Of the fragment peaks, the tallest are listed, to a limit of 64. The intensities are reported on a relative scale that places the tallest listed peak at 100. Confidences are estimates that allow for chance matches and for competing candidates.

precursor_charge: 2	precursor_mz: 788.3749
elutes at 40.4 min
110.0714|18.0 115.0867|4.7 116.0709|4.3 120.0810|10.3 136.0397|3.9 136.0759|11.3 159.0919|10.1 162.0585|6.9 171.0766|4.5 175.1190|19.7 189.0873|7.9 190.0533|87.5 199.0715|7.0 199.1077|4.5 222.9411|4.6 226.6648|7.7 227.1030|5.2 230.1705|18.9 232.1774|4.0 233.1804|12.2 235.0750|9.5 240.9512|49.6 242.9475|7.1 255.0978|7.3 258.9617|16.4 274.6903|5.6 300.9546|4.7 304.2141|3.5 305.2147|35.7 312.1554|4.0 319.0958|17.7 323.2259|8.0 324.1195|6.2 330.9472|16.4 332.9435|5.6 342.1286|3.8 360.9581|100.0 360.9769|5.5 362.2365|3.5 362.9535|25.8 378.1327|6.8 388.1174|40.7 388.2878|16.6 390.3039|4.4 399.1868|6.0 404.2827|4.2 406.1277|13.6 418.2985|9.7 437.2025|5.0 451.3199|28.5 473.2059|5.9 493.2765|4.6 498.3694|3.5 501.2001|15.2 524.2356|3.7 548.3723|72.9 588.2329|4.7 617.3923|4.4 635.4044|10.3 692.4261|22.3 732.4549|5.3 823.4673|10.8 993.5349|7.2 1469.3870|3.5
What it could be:
  [+42.0106]-M[+15.9949]ESISM[+15.9949]MGSPK[+304.2071] (secure)
Calculated monoisotopic mass: 1574.7315 Da | Precursor error: +2.4 ppm | Explained intensity: 44% | Bonds covered: 8 of 10 | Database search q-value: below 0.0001 | Species: Homo sapiens | Measured neutral mass: 1574.735 Da
Identified fragments:
mz,ion
162.06,a1
190.05,b1
255.10,b2-CH4SO
305.21,cleaved tag
319.10,b2
342.13,b3-CH4SO
378.13,a3
388.12,b3-H2O
406.13,b3
451.32,y1
501.20,b4-H2O
548.37,y2
588.23,b5-H2O
617.39,y3-H2O
635.40,y3
692.43,y4
823.47,y5
993.53,y7-CH4SO

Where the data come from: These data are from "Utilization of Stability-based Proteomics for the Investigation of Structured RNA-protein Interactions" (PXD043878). The sample material stems from Homo sapiens. The sample: strain: LNCaP; material: nuclear lysate. The protease here was trypsin. Acquisition details: instrument Orbitrap Exploris 480, fragmentation HCD.